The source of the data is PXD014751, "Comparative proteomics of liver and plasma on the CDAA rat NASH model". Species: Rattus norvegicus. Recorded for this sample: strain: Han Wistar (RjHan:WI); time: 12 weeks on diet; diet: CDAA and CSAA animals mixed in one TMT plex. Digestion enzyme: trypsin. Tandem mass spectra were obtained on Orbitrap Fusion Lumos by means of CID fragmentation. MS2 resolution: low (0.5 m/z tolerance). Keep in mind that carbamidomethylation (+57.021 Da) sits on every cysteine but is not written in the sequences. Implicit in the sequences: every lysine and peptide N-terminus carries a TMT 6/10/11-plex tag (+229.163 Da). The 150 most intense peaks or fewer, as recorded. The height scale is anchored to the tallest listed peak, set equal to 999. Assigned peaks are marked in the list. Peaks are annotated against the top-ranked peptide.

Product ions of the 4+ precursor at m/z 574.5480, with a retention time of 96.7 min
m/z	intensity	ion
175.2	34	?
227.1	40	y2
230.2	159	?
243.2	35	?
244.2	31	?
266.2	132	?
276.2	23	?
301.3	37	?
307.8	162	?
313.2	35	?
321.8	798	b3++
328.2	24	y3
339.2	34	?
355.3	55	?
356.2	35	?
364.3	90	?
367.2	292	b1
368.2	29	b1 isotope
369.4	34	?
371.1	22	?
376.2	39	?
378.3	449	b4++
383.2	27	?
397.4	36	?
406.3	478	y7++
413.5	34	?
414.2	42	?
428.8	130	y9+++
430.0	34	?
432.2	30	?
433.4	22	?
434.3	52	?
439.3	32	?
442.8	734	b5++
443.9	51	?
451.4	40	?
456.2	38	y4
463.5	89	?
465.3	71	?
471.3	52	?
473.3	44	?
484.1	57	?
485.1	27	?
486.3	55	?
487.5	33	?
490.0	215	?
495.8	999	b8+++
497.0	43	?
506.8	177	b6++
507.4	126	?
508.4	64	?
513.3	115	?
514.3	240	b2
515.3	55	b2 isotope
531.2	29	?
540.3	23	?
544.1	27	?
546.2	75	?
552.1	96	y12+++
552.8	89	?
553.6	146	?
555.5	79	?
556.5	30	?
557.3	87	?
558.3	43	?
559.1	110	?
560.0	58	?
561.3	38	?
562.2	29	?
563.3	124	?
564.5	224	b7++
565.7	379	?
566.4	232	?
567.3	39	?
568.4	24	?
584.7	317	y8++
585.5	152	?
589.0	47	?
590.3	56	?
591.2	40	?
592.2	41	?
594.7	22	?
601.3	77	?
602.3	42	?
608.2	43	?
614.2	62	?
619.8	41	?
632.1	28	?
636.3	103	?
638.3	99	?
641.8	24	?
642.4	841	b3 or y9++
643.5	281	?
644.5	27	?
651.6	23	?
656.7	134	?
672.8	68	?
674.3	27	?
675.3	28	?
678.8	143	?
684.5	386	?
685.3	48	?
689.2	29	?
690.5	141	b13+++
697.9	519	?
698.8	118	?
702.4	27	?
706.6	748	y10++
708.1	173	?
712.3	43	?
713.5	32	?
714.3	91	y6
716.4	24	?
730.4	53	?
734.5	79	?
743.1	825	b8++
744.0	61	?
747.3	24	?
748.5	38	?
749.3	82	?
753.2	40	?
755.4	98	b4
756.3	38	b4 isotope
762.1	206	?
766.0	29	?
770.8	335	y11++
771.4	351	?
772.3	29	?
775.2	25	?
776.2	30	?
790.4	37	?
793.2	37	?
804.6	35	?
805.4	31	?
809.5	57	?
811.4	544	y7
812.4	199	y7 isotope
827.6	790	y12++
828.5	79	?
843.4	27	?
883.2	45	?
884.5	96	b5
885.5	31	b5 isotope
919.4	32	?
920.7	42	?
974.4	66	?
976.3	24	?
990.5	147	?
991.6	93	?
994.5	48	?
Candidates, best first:
- HFQLEQDKPEEQTAH, probability 99%
Elemental formula: C95[13C]8H157N25[15N]2O32
Share of listed intensity explained: 53%
Bond coverage: 12 of 14
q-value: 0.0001
Protein match: Fatty acid synthase (Fasn, P12785)
Residues: 1509-1523
Organism: Rattus norvegicus
Neutral mass: 2294.163 Da
Specificity: one end was not made by the enzyme
Residues the ladder does not order: A14-H15